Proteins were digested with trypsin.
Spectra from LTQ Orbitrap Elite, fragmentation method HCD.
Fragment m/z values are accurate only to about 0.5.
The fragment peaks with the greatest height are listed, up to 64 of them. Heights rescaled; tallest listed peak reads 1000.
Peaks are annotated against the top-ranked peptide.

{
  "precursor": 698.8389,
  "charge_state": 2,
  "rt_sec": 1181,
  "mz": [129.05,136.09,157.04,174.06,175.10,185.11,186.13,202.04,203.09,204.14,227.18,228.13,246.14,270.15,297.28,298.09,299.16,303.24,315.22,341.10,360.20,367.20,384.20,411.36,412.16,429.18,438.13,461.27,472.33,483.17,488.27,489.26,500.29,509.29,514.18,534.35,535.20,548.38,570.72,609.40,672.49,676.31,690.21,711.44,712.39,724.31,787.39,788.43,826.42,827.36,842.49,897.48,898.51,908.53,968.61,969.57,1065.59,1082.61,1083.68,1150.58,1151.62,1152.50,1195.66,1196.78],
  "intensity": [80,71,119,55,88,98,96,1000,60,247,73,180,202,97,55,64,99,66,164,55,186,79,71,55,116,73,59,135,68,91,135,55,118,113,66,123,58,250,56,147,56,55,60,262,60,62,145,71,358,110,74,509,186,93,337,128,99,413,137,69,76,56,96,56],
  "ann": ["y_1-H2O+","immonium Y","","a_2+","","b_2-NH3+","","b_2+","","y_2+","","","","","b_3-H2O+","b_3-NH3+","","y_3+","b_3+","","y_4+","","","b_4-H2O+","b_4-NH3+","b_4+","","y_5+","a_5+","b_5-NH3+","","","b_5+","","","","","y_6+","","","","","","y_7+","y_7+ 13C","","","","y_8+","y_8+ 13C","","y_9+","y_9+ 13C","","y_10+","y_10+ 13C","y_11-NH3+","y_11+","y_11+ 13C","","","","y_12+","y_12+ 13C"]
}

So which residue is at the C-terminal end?
K (lysine).

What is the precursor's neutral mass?
The m/z less the proton mass (1.00728), all multiplied by 2, is 1395.663 Da.

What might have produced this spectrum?
SNLNAADYSTGVGK
Match probability: 0.99

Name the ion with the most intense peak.
m/z 202.04 is assigned as b_2+, that is, the first 2 residues (SN), charge 1+.

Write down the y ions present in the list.
y2, y3, y4, y5, y6, y7, y8, y9, y10, y11 and y12.

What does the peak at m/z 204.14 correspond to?
The ion y_2+ accounts for m/z 204.14: the last 2 residues (GK), charge 1+.

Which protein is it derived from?
Uncharacterized protein (Ccel_2789, B8I7L6, Ruminiclostridium cellulolyticum), residues 153 to 166.